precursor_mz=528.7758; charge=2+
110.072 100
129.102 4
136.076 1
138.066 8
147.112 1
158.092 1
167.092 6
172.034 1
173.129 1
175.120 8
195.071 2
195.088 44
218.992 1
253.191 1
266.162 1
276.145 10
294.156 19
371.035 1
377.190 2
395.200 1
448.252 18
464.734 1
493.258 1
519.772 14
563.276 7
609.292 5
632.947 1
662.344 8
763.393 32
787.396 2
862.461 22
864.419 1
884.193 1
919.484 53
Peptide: HGVTVDATTR
Estimated probability: 0.99
Modified residues: none
Monoisotopic mass: 1055.5360 Da
Matched intensity: 93%
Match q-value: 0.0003
Protein: Ankyrin-1 (Ank1, Q02357)
Residues: 686-695
Organism: Mus musculus
Peaks accounted for:
m/z 175.120: y1
m/z 448.252: y4
m/z 563.276: y5
m/z 662.344: y6
m/z 763.393: y7
m/z 862.461: y8
m/z 919.484: y9
m/z 195.088: b2
m/z 294.156: b3
m/z 395.200: b4
m/z 609.292: b6
m/z 158.092: y1-NH3
m/z 276.145: b3-H2O
m/z 377.190: b4-H2O
m/z 864.419: b9-H2O
m/z 167.092: a2
m/z 266.162: a3
m/z 519.772: precursor-H2O++
m/z 110.072: imm H

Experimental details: The sample was prepared from Mus musculus. The sample: material: brain. Peptides were generated by digestion with trypsin. The data come from Q Exactive.